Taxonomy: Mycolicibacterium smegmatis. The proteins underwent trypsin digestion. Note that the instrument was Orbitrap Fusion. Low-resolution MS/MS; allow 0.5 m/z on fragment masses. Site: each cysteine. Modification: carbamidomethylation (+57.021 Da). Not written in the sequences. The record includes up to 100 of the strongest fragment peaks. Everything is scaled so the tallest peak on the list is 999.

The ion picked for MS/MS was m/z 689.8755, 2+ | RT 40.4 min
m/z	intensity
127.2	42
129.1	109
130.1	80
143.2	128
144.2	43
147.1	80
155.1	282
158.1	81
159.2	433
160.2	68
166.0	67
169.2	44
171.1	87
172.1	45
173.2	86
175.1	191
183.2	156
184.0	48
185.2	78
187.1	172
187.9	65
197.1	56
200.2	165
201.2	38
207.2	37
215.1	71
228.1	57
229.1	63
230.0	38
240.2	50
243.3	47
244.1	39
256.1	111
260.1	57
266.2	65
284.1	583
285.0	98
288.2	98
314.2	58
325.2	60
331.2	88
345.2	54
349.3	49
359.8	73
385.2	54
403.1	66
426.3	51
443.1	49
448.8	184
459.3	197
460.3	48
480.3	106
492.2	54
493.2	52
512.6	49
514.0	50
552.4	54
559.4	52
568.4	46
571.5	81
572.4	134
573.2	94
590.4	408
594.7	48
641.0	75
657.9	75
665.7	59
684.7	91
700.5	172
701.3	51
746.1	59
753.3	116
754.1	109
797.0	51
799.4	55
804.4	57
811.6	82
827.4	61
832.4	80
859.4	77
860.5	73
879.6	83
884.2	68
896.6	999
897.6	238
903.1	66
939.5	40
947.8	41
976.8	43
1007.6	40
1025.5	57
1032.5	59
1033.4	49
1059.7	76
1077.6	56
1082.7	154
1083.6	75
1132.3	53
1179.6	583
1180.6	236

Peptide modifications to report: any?
The answer is no.

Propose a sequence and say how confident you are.
AQPGEPVQLGAGVR
Estimated probability: 0.99

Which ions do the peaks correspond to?
158.1 y_1-NH3, 175.1 y_1, 183.2 b_2-NH3, 200.2 b_2, 256.1 y_2-H2O, 331.2 y_3, 448.8 y_9++, 459.3 y_5, 460.3 y_5 M+1, 552.4 a_6, 572.4 y_6, 590.4 y_12++, 700.5 y_7, 701.3 y_7 M+1, 879.6 y_9-NH3, 896.6 y_9, 897.6 y_9 M+1, 1007.6 y_10-H2O, 1025.5 y_10, 1077.6 a_12, 1082.7 y_11, 1083.6 y_11 M+1, 1179.6 y_12, 1180.6 y_12 M+1

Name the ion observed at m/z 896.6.
The signal at m/z 896.6 is annotated y_9: the last 9 residues (PVQLGAGVR), charge 1+.

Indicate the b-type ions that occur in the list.
b2.

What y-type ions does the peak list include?
y1, y3, y5, y6, y7, y9, y10, y11 and y12.

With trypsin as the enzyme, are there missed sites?
No missed cleavages.